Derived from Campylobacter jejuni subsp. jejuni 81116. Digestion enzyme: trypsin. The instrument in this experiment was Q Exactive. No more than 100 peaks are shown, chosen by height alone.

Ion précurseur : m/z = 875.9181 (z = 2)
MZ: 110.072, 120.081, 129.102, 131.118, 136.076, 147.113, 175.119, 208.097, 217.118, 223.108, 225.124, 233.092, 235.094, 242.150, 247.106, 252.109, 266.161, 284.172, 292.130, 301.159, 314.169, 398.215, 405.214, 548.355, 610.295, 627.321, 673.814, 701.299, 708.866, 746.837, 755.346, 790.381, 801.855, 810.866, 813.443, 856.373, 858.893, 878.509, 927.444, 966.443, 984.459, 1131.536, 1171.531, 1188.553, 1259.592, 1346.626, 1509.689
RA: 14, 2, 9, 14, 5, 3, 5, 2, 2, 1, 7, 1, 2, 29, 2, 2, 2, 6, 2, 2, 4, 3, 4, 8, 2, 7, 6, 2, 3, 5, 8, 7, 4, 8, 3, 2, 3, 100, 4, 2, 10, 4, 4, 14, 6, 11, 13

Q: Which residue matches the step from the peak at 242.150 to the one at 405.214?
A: The spacing comes out at 163.064. That corresponds to tyrosine (Y), residue mass 163.063.

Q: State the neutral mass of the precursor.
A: Computed: 1749.822 Da. Method: (m/z − 1.00728) × 2.

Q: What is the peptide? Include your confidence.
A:
* IQYSAGFGHYTQNHK - 99%

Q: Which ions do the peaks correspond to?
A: 110.072 (imm H), 120.081 (imm F), 129.102 (y1-H2O), 136.076 (imm Y), 147.113 (y1), 225.124 (b2-NH3), 242.150 (b2), 252.109 (NH internal), 266.161 (y2-H2O), 284.172 (y2), 292.130 (QY internal), 398.215 (y3), 405.214 (b3), 610.295 (y5-NH3), 627.321 (y5), 673.814 (y12 2+), 746.837 (y13-NH3 2+), 755.346 (y13 2+), 790.381 (y6), 810.866 (y14-NH3 2+), 927.444 (y7), 984.459 (y8), 1131.536 (y9), 1171.531 (y10-NH3), 1188.553 (y10), 1259.592 (y11), 1346.626 (y12), 1509.689 (y13)

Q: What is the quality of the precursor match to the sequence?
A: Compared with the calculated m/z (875.9184), the error amounts to -0.4 ppm.

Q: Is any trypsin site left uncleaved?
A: It has none.

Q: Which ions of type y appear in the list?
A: y1, y2, y3, y5, y6, y7, y8, y9, y10, y11, y12 and y13.